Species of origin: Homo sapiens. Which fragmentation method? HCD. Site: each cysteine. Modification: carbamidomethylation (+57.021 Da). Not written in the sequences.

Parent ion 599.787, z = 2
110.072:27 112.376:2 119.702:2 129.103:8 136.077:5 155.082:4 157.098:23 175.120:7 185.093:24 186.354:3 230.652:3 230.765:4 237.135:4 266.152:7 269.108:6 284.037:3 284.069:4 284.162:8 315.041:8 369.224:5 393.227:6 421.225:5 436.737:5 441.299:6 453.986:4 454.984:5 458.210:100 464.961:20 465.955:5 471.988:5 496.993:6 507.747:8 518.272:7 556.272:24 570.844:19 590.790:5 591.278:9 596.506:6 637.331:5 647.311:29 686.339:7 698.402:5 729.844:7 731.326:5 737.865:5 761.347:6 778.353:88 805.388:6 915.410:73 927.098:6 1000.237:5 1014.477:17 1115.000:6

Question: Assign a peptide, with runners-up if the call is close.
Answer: SPVHMEQQSR (secure)

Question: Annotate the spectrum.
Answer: {"y1": 175.120, "y4": 518.272, "y5": 647.311, "y6": 778.353, "y7": 915.410, "y7(2+)": 458.210, "y8": 1014.477, "y8(2+)": 507.747, "y9(2+)": 556.272, "b2": 185.093, "b3": 284.162, "b4": 421.225, "b3-H2O": 266.152, "a2": 157.098, "a4": 393.227, "prec-H2O(2+)": 590.790, "prec-NH3(2+)": 591.278, "internal VH": 237.135, "internal HM": 269.108, "H immonium": 110.072}

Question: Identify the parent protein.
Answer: Mediator of RNA polymerase II transcription subunit 26 (MED26, O95402), residues 447 to 456.

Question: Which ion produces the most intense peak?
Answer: That's y7(2+) at m/z 458.210, in other words the last 7 residues (HMEQQSR), charge 2+.

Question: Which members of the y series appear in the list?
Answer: y1, y4, y5, y6, y7, y8 and y9.